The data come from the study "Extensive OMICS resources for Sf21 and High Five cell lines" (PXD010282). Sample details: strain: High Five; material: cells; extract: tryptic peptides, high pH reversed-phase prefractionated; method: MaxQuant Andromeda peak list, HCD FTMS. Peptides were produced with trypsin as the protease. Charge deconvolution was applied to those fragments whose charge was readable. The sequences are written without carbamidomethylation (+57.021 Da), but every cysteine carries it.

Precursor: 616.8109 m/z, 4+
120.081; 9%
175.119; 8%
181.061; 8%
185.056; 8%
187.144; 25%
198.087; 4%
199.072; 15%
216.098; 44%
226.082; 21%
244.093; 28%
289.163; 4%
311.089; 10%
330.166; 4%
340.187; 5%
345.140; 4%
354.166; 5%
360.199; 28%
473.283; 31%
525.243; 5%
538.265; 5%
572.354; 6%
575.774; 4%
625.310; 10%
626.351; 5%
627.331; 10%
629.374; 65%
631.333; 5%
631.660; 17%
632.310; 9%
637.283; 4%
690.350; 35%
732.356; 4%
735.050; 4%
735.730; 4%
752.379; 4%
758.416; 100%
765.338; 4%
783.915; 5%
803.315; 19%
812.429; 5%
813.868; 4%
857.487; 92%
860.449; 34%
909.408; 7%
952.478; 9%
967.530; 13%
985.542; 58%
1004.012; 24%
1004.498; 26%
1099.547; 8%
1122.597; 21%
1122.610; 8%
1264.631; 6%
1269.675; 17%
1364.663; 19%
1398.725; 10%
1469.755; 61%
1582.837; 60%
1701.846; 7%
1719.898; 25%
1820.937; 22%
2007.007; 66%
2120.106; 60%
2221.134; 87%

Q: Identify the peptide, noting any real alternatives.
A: NETLDATHLAEFHQVEGVIANR
Chance of being right: 0.99
Other candidates: none close

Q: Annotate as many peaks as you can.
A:
mz,ion
120.081,F immonium
175.119,y1+
216.098,a2+
226.082,b2-H2O+
244.093,b2+
289.163,y2+
330.166,internal-TLD
345.140,b3+
360.199,y3+
473.283,y4+
525.243,b10-NH3++
572.354,y5+
629.374,y6+
631.333,y17+++
758.416,y7+
857.487,y8+
860.449,y15++
967.530,y9-H2O+
985.542,y9+
1004.012,y18++
1122.597,y10+
1269.675,y11+
1398.725,y12+
1469.755,y13+
1582.837,y14+
1719.898,y15+
1820.937,y16+
2007.007,y18+
2120.106,y19+
2221.134,y20+

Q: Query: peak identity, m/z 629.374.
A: Identity of m/z 629.374: y6+ - the last 6 residues (GVIANR), charge 1+.